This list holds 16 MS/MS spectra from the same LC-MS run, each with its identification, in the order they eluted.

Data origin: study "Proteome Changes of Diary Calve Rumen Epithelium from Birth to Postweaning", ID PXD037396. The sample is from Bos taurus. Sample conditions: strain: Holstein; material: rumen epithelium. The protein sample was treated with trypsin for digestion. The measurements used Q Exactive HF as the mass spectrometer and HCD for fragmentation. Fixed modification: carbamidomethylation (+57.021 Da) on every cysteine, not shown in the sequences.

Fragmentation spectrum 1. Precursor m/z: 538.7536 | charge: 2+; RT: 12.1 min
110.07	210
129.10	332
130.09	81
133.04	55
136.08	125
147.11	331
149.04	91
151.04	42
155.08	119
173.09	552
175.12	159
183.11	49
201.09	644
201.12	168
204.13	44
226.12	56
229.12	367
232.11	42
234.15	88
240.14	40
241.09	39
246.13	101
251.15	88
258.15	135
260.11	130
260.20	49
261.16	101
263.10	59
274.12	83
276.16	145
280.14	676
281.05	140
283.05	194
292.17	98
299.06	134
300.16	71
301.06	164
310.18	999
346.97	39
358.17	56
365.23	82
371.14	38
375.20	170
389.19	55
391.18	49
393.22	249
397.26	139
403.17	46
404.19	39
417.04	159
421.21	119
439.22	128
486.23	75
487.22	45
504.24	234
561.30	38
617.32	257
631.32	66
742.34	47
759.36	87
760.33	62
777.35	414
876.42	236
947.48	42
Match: AEVCIENNK (confident)
Share of listed intensity explained: 38%
Taxon: Bos taurus
Measured neutral mass: 1075.493 Da
Marked peaks: 129.10 [y1-18] | 130.09 [y1-17] | 133.04 [immonium C(cam)] | 147.11 [y1] | 173.09 [a2] | 201.09 [b2] | 261.16 [y2] | 300.16 [b3] | 358.17 [y3-17] | 375.20 [y3] | 389.19 [y6^2] | 403.17 [int CIE] | 486.23 [y4-18] | 487.22 [y4-17] | 504.24 [y4] | 617.32 [y5] | 760.33 [y6-17] | 777.35 [y6] | 876.42 [y7]

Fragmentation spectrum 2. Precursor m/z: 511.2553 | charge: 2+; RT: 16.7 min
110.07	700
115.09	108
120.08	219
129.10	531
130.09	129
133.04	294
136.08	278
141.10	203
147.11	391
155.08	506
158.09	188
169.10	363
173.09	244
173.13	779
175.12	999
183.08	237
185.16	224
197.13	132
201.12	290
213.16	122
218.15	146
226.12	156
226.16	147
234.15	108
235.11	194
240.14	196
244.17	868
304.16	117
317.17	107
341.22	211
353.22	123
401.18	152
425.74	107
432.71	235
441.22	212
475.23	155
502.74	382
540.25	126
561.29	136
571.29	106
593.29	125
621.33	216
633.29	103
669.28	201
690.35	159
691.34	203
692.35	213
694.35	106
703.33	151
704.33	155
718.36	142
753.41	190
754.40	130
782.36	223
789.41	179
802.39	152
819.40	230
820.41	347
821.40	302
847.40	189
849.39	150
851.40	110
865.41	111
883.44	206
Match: REDLGFER (confident)
Share of listed intensity explained: 20%
Taxon: Bos taurus
Measured neutral mass: 1020.496 Da
Marked peaks: 120.08 [immonium F] | 158.09 [y1-17] | 175.12 [y1] | 304.16 [y2] | 401.18 [b3] | 502.74 [p-17^2] | 571.29 [b5] | 621.33 [y5] | 718.36 [b6] | 819.40 [a7] | 847.40 [b7] | 865.41 [y7]

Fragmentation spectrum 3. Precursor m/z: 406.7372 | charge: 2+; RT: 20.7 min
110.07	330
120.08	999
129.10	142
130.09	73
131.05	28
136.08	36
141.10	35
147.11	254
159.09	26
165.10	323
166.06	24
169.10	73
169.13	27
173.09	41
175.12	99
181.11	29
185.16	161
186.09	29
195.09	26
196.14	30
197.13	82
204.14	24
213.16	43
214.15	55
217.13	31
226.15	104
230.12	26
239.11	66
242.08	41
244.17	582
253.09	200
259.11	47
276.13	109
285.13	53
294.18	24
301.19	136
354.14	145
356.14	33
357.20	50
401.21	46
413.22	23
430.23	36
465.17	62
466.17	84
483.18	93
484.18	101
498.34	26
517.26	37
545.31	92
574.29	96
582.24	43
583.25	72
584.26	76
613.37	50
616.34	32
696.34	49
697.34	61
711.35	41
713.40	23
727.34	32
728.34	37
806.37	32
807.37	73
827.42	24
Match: VPAPFPGK (confident)
Share of listed intensity explained: 33%
Taxon: Bos taurus
Measured neutral mass: 811.460 Da
Marked peaks: 120.08 [immonium F] | 129.10 [y1-18] | 130.09 [y1-17] | 147.11 [y1] | 169.13 [a2] | 197.13 [b2] | 204.14 [y2] | 301.19 [y3] | 357.20 [y7^2] | 413.22 [int PAPF] | 545.31 [y5] | 616.34 [y6] | 713.40 [y7]

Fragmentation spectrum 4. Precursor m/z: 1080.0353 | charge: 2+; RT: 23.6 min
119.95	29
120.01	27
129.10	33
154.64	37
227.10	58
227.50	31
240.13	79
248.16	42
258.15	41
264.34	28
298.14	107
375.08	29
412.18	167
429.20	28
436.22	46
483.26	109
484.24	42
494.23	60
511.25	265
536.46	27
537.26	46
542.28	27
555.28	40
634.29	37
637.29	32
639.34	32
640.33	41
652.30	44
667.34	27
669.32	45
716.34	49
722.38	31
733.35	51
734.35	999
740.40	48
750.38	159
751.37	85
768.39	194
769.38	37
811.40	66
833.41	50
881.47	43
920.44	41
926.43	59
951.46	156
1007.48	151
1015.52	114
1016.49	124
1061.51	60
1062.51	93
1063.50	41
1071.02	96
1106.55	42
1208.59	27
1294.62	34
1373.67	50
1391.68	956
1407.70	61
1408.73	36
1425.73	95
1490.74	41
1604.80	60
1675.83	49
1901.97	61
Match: EKPEANVPSTVSSVPGGSGMTK (confident)
Share of listed intensity explained: 78%
Taxon: Bos taurus
Measured neutral mass: 2158.056 Da
Marked peaks: 129.10 [y1-18] | 227.10 [int PE] | 240.13 [b2-18] | 248.16 [y2] | 258.15 [b2] | 298.14 [int PEA] | 412.18 [int PEAN] | 436.22 [y4] | 484.24 [b4] | 511.25 [int PEANV] | 537.26 [b5-18] | 555.28 [b5] | 637.29 [y7] | 652.30 [b6-17] | 669.32 [b6] | 716.34 [y8-18] | 734.35 [y8] | 740.40 [a7] | 750.38 [b7-18] | 751.37 [b7-17] | 768.39 [b7] | 833.41 [y9] | 920.44 [y10] | 951.46 [y20^2] | 1007.48 [y11] | 1015.52 [y21^2] | 1071.02 [p-18^2] | 1106.55 [y12] | 1294.62 [y14] | 1373.67 [y15-18] | 1391.68 [y15] | 1407.70 [b14-18] | 1425.73 [b14] | 1490.74 [y16] | 1604.80 [y17] | 1675.83 [y18]

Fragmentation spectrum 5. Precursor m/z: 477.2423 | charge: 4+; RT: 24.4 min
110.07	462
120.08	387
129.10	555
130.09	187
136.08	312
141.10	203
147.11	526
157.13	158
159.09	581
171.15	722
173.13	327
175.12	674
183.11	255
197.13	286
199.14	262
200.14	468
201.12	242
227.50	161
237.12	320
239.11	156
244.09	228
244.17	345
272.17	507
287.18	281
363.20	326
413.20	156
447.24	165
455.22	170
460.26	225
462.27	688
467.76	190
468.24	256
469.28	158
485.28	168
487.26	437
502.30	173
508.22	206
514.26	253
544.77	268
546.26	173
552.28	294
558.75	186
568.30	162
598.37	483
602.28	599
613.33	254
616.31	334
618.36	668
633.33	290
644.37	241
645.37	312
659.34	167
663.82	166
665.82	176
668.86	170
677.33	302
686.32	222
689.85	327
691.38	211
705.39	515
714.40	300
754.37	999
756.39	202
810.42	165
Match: LNNWFQHRPPGASPER (fairly confident)
Share of listed intensity explained: 19%
Taxon: Bos taurus
Measured neutral mass: 1904.940 Da
Marked peaks: 110.07 [immonium H] | 120.08 [immonium F] | 159.09 [immonium W] | 175.12 [y1] | 200.14 [a2] | 552.28 [y10^2] | 616.31 [y6] | 665.82 [b11-17^2] | 689.85 [y12^2] | 810.42 [y8]

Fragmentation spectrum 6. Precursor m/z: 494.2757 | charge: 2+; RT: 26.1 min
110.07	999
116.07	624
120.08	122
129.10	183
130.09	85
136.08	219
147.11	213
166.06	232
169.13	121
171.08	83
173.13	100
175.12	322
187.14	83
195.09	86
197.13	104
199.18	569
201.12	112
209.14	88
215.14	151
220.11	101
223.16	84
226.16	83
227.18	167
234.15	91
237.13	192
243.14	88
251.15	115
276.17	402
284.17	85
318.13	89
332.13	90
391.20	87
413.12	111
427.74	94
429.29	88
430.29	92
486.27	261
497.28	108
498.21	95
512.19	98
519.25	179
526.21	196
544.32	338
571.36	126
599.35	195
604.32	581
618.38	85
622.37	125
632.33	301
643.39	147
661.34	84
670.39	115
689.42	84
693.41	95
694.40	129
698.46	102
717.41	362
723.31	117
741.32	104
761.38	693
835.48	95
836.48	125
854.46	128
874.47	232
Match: LLELQDTR (confident)
Share of listed intensity explained: 25%
Measured neutral mass: 986.537 Da
Marked peaks: 175.12 [y1] | 199.18 [a2] | 227.18 [b2] | 276.17 [y2] | 391.20 [y3] | 519.25 [y4] | 632.33 [y5] | 761.38 [y6] | 874.47 [y7]

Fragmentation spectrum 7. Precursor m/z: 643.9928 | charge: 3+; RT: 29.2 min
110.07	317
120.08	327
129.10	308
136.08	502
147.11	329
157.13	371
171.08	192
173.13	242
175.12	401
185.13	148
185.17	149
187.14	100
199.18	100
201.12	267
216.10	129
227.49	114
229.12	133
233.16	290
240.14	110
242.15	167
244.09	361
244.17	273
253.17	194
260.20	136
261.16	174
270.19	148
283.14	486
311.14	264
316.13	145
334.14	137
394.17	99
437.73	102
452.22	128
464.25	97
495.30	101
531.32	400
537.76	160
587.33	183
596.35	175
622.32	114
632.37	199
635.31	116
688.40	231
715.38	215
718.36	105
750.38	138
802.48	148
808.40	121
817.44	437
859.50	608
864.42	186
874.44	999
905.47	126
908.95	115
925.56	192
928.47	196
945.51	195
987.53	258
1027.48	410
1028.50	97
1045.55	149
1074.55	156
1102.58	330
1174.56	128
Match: NTSKQQQQKHQYQQR (fairly confident)
Share of listed intensity explained: 13%
Taxon: Bos taurus
Measured neutral mass: 1928.957 Da
Marked peaks: 110.07 [immonium H] | 136.08 [immonium Y] | 175.12 [y1] | 216.10 [b2] | 622.32 [y9^2] | 750.38 [b12^2] | 987.53 [y7]

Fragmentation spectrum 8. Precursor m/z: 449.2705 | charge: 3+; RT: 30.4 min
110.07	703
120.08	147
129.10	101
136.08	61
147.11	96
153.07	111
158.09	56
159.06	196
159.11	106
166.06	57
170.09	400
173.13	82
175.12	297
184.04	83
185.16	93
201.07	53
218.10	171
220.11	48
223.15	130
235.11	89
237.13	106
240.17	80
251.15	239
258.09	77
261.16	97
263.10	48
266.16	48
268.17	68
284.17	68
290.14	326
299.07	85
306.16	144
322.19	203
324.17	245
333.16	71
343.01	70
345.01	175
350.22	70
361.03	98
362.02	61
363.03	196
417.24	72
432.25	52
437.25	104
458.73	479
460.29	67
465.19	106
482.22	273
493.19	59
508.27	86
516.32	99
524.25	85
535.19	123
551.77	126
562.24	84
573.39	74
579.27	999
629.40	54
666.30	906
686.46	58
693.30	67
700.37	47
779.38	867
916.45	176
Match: VLHASLQSILHK (fairly confident)
Share of listed intensity explained: 11%
Taxon: Bos taurus
Measured neutral mass: 1344.790 Da
Marked peaks: 110.07 [immonium H] | 129.10 [y1-18] | 147.11 [y1] | 185.16 [a2] | 266.16 [y2-18] | 284.17 [y2] | 350.22 [b3]
Likely co-fragmented peptide: NMSVHLSPCFR, 3+, precursor 449.88. Ions: 175.12 [y1] | 322.19 [y2] | 482.22 [y3] | 579.27 [y4] | 666.30 [y5] | 779.38 [y6] | 916.45 [y7]

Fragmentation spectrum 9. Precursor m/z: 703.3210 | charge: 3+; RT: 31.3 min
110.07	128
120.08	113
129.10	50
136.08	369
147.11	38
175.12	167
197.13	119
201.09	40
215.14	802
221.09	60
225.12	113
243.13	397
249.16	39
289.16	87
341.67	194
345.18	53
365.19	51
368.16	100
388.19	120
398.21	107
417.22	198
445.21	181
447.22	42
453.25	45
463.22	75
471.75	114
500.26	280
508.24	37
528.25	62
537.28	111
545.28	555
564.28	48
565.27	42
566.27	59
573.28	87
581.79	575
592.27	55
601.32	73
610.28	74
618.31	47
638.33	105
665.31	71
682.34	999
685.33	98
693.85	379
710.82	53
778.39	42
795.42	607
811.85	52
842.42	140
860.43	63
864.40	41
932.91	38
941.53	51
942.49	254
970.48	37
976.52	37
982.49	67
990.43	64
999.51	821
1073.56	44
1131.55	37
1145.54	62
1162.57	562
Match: KDELSDWSLAGEDDRESR (fairly confident)
Share of listed intensity explained: 6%
Taxon: Bos taurus
Measured neutral mass: 2106.941 Da
Marked peaks: 175.12 [y1] | 345.18 [a3] | 564.28 [b10-18^2] | 565.27 [y10-18^2] | 573.28 [b5] | 710.82 [y12^2] | 811.85 [y14^2] | 932.91 [y16^2] | 990.43 [y17^2] | 1145.54 [b10]
Likely co-fragmented peptide: ELYGFLHQQNR, 2+, precursor 702.85. Ions: 243.13 [b2] | 289.16 [y2] | 417.22 [y3] | 463.22 [b4] | 545.28 [y4] | 610.28 [b5] | 682.34 [y5] | 795.42 [y6] | 860.43 [b7] | 942.49 [y7] | 999.51 [y8] | 1162.57 [y9]

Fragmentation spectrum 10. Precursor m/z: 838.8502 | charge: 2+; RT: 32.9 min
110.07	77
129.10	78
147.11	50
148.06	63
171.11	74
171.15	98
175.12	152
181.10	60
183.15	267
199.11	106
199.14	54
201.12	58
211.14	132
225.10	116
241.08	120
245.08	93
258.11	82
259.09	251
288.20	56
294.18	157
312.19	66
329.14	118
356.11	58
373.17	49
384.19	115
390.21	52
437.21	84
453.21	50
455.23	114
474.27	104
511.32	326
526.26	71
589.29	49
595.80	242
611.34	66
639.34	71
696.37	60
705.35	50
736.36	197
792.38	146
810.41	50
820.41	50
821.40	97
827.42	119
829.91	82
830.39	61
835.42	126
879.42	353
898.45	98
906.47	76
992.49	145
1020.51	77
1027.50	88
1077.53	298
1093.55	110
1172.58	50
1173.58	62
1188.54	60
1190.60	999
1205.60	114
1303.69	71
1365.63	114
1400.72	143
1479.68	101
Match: APGTQALGMAEEDEEE (fairly confident)
Share of listed intensity explained: 13%
Taxon: Bos taurus
Measured neutral mass: 1675.686 Da
Marked peaks: 148.06 [y1] | 259.09 [y2-18] | 437.21 [b5-18] | 455.23 [b5] | 526.26 [b6] | 639.34 [b7] | 696.37 [b8] | 827.42 [b9] | 898.45 [b10] | 1027.50 [b11]
Likely co-fragmented peptide: SSTPLPTISSSVENTR, 2+, precursor 838.43. Ions: 175.12 [y1] | 373.17 [b4] | 390.21 [y3] | 792.38 [y7] | 879.42 [y8] | 1093.55 [y10] | 1190.60 [y11] | 1303.69 [y12]

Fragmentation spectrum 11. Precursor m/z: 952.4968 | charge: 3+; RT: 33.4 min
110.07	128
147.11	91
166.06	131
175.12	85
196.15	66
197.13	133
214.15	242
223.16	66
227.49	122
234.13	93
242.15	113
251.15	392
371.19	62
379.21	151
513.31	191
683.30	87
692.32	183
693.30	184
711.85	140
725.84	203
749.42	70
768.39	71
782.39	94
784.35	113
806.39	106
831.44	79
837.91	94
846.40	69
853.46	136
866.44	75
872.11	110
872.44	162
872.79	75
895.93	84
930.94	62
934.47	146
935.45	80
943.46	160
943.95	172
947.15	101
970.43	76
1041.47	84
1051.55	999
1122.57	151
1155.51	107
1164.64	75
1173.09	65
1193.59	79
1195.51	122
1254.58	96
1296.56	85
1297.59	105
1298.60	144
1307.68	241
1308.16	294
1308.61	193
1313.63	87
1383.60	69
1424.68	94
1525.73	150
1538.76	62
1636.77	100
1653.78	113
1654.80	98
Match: QLPTATPDKTEVTGDHIPTPQDLPQR (fairly confident)
Share of listed intensity explained: 35%
Taxon: Bos taurus
Measured neutral mass: 2854.469 Da
Marked peaks: 110.07 [immonium H] | 175.12 [y1] | 214.15 [a2] | 242.15 [b2] | 371.19 [int PTAT] | 513.31 [y4] | 711.85 [b14-17^2] | 806.39 [b8-18] | 837.91 [b16-17^2] | 846.40 [b16^2] | 853.46 [y7] | 943.46 [y17-18^2] | 1051.55 [y9] | 1122.57 [y20^2] | 1164.64 [y10] | 1173.09 [y21^2] | 1307.68 [y24^2]
Likely co-fragmented peptide: LHQTGIVNAWTSGNYDK, 2+, precursor 952.46. Ions: 147.11 [y1] | 251.15 [b2] | 379.21 [b3] | 683.30 [y6] | 784.35 [y7] | 970.43 [y8] | 1424.68 [y13] | 1525.73 [y14] | 1653.78 [y15]

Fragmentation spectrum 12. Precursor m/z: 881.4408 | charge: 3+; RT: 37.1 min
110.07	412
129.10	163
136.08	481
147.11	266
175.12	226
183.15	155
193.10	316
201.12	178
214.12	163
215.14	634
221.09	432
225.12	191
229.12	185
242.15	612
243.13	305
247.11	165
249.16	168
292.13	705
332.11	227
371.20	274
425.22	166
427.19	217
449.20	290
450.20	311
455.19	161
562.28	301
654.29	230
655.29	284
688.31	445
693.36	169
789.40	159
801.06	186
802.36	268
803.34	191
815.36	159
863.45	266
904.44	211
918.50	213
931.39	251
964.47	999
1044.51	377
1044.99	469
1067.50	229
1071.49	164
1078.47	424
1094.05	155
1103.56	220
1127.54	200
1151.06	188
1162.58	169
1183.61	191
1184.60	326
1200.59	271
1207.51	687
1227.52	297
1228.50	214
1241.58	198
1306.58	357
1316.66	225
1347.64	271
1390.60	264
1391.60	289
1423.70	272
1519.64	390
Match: EIVNVGHSFHVNFEDSDNRSVLK (fairly confident)
Share of listed intensity explained: 21%
Measured neutral mass: 2641.301 Da
Marked peaks: 110.07 [immonium H] | 129.10 [y1-18] | 147.11 [y1] | 215.14 [a2] | 225.12 [b2-18] | 243.13 [b2] | 918.50 [y8] | 1044.51 [y18^2] | 1094.05 [y19^2] | 1151.06 [y20^2] | 1162.58 [y10] | 1200.59 [y21^2] | 1316.66 [b12-17] | 1423.70 [y12]

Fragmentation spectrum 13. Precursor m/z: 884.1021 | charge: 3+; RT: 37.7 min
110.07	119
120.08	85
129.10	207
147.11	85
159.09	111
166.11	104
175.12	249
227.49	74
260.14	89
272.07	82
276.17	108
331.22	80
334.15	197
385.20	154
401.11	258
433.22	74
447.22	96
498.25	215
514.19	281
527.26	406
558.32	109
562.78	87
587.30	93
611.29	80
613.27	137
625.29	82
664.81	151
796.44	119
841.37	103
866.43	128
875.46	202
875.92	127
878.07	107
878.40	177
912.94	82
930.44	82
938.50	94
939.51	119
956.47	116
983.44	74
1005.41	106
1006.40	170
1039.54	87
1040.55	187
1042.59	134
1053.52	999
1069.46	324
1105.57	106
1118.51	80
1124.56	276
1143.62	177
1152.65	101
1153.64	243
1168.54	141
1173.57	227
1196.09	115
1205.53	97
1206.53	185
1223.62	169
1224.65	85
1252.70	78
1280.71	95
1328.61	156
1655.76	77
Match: MKPPAACTGDALDVVAPCSAVNHLR (fairly confident)
Share of listed intensity explained: 31%
Taxon: Bos taurus
Measured neutral mass: 2649.284 Da
Marked peaks: 110.07 [immonium H] | 175.12 [y1] | 260.14 [b2] | 527.26 [y9^2] | 562.78 [y10^2] | 664.81 [b13^2] | 796.44 [y7] | 956.47 [y8] | 1053.52 [y9] | 1124.56 [y10] | 1196.09 [y23^2] | 1223.62 [y11] | 1328.61 [b13]

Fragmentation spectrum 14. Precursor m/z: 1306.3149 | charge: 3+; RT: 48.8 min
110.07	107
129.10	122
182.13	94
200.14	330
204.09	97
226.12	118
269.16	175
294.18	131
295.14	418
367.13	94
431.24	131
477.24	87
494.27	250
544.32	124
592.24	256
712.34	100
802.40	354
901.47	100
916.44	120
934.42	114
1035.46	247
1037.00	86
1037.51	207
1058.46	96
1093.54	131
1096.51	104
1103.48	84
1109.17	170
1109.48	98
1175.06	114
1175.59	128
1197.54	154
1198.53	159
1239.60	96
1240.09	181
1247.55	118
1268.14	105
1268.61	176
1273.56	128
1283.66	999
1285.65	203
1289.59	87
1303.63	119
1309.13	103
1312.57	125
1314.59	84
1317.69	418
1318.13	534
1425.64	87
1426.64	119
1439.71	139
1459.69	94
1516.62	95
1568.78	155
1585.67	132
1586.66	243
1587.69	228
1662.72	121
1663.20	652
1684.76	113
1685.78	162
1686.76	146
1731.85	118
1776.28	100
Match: RGGSPGAEHGEPDVLKDELQLYEGVPGEVVPSGESGLR (fairly confident)
Share of listed intensity explained: 33%
Taxon: Bos taurus
Measured neutral mass: 3915.923 Da
Marked peaks: 110.07 [immonium H] | 226.12 [int PGA] | 712.34 [b8] | 802.40 [y8] | 901.47 [y9] | 916.44 [b18^2] | 1035.46 [b11] | 1037.00 [b20^2] | 1037.51 [b20^2 iso1] | 1093.54 [b21^2] | 1175.06 [b22^2] | 1239.60 [b23^2] | 1240.09 [b23^2 iso1] | 1247.55 [b13] | 1283.66 [y13] | 1309.13 [b25-17^2] | 1459.69 [b15] | 1568.78 [y16] | 1685.78 [b17-17] | 1731.85 [y17]

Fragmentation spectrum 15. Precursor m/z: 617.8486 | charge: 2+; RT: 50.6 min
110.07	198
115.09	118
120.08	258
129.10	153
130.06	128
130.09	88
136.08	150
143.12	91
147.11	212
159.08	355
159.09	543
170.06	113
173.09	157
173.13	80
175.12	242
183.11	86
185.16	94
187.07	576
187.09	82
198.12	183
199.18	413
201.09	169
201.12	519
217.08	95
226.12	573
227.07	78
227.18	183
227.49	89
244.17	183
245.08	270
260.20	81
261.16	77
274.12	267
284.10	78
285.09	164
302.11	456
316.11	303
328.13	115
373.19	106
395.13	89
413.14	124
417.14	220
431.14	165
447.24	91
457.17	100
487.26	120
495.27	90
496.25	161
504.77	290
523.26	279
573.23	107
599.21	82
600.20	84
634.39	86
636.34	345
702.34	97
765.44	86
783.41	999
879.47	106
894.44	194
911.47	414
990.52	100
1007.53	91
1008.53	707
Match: ILPQFIFNSR (confident)
Share of listed intensity explained: 36%
Taxon: Bos taurus
Measured neutral mass: 1233.683 Da
Marked peaks: 120.08 [immonium F] | 175.12 [y1] | 199.18 [a2] | 227.18 [b2] | 373.19 [int PQF] | 447.24 [y7-18^2] | 496.25 [y8-17^2] | 504.77 [y8^2] | 523.26 [y4] | 636.34 [y5] | 783.41 [y6] | 894.44 [y7-17] | 911.47 [y7] | 990.52 [y8-18] | 1008.53 [y8]

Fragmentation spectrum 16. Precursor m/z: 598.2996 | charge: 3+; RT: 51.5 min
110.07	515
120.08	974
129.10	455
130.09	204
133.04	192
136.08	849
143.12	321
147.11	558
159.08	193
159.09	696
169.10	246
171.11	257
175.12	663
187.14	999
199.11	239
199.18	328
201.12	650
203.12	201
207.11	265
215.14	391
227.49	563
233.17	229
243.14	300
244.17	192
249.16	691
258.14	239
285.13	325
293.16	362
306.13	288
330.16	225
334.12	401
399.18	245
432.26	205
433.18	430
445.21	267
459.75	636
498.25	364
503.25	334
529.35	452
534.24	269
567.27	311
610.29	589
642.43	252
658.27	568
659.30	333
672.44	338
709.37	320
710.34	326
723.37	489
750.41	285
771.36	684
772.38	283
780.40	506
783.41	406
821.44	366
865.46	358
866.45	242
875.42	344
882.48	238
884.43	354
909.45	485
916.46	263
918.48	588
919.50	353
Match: FHNVCLLEAYNWVK (confident)
Share of listed intensity explained: 36%
Taxon: Bos taurus
Measured neutral mass: 1791.877 Da
Marked peaks: 110.07 [immonium H] | 120.08 [immonium F] | 129.10 [y1-18] | 130.09 [y1-17] | 133.04 [immonium C(cam)] | 136.08 [immonium Y] | 147.11 [y1] | 159.09 [immonium W] | 285.13 [b2] | 399.18 [b3] | 432.26 [y3] | 498.25 [b4] | 503.25 [y8-17^2] | 658.27 [b5] | 709.37 [y5] | 771.36 [b6] | 780.40 [y6] | 866.45 [b7-18] | 884.43 [b7] | 909.45 [y7]